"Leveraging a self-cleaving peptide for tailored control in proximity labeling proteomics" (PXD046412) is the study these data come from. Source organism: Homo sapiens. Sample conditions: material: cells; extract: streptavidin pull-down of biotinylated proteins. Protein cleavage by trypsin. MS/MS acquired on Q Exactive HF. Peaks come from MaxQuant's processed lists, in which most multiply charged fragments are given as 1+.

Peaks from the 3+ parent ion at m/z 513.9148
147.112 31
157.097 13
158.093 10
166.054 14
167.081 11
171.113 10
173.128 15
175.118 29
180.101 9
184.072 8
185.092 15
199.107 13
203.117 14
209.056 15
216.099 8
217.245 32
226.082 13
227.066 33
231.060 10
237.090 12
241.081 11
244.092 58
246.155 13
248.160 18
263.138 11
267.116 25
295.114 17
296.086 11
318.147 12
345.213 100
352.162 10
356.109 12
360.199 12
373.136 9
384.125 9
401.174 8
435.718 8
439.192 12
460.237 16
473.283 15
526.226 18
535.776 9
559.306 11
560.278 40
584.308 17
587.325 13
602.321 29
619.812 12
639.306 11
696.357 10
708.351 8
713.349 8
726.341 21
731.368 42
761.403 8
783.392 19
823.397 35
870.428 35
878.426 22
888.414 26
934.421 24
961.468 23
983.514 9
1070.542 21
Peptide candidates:
1. DQEPSLSSHVDPTK [firm]
Chemical formula: C64H102N18O26
Monoisotopic mass: 1538.7213 Da
Explained intensity: 38%
Bond coverage: 11 of 13
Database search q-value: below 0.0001
Observed mass: 1538.723 Da
Peak annotations:
147.11,y1
216.10,a2
226.08,b2-H2O
227.07,b2-NH3
244.09,b2
248.16,y2
345.21,y3
352.16,int. HVD
356.11,b3-NH3
373.14,b3
435.72,y8++
439.19,int. SHVD
460.24,y4
535.78,y10++
559.31,y5
584.31,y11++
783.39,y7
870.43,y8
983.51,y9
1070.54,y10